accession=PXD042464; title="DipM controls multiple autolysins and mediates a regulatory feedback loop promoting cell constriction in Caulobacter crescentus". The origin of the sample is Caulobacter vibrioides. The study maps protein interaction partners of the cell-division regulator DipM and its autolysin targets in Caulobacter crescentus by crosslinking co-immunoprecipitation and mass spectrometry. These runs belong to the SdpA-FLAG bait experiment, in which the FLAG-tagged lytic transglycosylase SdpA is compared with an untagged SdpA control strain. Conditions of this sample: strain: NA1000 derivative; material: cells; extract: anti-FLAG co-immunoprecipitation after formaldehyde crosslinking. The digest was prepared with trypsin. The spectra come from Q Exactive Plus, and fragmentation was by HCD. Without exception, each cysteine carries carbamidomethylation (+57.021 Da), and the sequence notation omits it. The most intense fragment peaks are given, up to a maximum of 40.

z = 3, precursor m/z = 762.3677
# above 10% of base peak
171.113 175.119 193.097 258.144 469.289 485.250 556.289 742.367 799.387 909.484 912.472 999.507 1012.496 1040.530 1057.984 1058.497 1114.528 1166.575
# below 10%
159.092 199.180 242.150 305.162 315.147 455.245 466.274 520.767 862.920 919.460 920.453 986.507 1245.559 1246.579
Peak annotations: y1 = 175.119, y3 = 485.250, y4 = 556.289, y5 = 742.367, y6 = 799.387, y7 = 912.472, y8 = 999.507, y9 = 1114.528, y10 = 1245.559, y19++ = 1057.984, b2 = 171.113, b3 = 242.150, b5 = 469.289, b10 = 909.484, b10++ = 455.245, b11 = 1040.530, b11++ = 520.767, y2-NH3 = 305.162, int SLG = 258.144, int GWA = 315.147, imm(W) = 159.092
Proposed peptides:
#1 AVAARPQSGAMMDSLGWAYFR (confidence 0.99)
Chemical formula: C101H153N29O28S2
Calculated mass: 2284.0881 Da
Error: -3.0 ppm
Matched intensity: 76%
Bonds covered: 13 of 20
Organism: Caulobacter vibrioides
Precursor neutral mass: 2284.081 Da